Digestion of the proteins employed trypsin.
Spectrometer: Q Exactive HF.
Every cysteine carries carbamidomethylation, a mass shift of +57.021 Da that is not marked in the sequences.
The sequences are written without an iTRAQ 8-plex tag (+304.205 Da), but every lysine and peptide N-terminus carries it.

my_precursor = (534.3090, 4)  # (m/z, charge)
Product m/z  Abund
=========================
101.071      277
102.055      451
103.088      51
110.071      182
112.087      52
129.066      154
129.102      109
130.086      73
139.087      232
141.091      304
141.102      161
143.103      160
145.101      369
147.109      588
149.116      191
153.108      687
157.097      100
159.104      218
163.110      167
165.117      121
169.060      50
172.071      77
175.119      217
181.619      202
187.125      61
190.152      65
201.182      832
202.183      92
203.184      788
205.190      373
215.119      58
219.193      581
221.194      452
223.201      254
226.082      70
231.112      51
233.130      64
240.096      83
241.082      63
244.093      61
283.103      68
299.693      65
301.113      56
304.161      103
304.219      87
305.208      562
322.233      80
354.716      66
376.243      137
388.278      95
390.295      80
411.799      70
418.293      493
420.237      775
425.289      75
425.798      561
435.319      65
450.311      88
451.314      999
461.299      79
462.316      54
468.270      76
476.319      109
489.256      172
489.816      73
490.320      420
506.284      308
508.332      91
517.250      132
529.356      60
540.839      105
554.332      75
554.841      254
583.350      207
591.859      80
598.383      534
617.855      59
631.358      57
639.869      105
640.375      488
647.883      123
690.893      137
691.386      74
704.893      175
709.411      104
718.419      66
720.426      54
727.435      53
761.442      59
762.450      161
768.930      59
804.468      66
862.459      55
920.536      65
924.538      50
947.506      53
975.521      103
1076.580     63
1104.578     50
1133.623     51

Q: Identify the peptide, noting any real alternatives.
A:
* LKEEGNEQFK - 0.99

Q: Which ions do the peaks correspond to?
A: {"immonium Q": 101.07, "immonium E": 102.06, "int(EGN-18)": 283.10, "y2^2": 299.69, "int(EGN)": 301.11, "whole tag": 305.21, "a1": 390.30, "b1": 418.29, "b2^2": 425.80, "y1": 451.31, "b3^2": 490.32, "b4^2": 554.84, "b5^2": 583.35, "y2": 598.38, "b6^2": 640.38, "int(KEE)": 691.39, "b7^2": 704.89, "y3-17": 709.41}

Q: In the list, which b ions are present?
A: b1, b2, b3, b4, b5, b6 and b7.

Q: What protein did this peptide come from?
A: Tetratricopeptide repeat protein 1 (TTC1, A0A452EBU0), residues 120 to 129 (not unique: other genes encoding it, 1).

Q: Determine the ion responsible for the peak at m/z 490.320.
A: m/z: 490.320 | Ion: b3^2 | Description: the first 3 residues (LKE), charge 2+

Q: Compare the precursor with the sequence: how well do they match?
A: Theoretical m/z 534.3122; mass error -6.0 ppm.